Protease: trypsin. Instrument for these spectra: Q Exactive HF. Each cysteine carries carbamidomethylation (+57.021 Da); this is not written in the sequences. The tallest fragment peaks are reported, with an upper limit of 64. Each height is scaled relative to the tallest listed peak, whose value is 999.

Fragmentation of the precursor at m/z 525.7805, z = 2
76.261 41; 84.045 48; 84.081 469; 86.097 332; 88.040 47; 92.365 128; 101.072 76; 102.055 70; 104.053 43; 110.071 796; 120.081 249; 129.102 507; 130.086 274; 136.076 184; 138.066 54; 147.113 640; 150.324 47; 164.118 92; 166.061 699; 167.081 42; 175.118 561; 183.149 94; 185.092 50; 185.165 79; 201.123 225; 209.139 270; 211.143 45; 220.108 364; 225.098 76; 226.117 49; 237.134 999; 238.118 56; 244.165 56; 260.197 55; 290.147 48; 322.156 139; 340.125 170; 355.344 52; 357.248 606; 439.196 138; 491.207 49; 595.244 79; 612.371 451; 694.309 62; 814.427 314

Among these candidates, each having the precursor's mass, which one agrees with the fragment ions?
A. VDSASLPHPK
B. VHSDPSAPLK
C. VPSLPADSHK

Choose B, VHSDPSAPLK. Ion matches (b and y): 2 for A, 8 for B and 1 for C.

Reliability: 99%
Peak annotations: [(237.13, "b2"), (110.07, "Imm-H"), (147.11, "y1"), (357.25, "y3"), (129.10, "y1-18"), (84.08, "Imm-K-17"), (612.37, "y6"), (86.10, "Imm-L/I"), (814.43, "y8"), (130.09, "y1-17"), (209.14, "a2"), (340.13, "int HSD"), (439.20, "b4"), (183.15, "int PL-28"), (225.10, "int HS"), (694.31, "b7"), (260.20, "y2"), (185.09, "int PS"), (88.04, "Imm-D"), (211.14, "int PL"), (167.08, "int PS-18")]